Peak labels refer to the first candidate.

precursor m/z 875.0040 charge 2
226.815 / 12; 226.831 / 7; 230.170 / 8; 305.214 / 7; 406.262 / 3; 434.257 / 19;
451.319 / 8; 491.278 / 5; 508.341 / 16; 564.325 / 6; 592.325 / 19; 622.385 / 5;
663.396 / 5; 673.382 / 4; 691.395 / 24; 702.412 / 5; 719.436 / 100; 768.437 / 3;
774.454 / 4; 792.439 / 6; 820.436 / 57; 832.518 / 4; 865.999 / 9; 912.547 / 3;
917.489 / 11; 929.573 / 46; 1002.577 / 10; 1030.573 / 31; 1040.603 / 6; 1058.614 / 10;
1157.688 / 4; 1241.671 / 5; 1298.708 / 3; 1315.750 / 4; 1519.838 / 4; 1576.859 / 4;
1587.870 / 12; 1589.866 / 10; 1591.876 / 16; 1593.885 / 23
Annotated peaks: whole tag = 305.214; a(1) = 406.262; b(1) = 434.257; y(1) = 451.319; b(2) = 491.278; y(2) = 508.341; a(3) = 564.325; b(3) = 592.325; y(3) = 622.385; a(4) = 663.396; b(4)-18 = 673.382; b(4) = 691.395; y(4)-17 = 702.412; y(4) = 719.436; a(5) = 792.439; b(5) = 820.436; y(5) = 832.518; precursor-18^2 = 865.999; y(6)-17 = 912.547; b(6) = 917.489; y(6) = 929.573; a(7) = 1002.577; b(7) = 1030.573; y(7)-18 = 1040.603; y(7) = 1058.614; y(8) = 1157.688; b(9) = 1241.671; y(10) = 1315.750
Best hit: (tmtpro)-EGTVEPLPNGK(tmtpro)
Probability: 99%
PTMs: a TMTpro tag on the N-terminus and a TMTpro tag on K11
Calculated monoisotopic mass: 1747.9965 Da
Share of listed intensity explained: 80%
Bonds covered: 10 of 10
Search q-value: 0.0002
Stretches of unproven order: none

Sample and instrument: The digesting enzyme was trypsin. These spectra were measured on Orbitrap Fusion Lumos.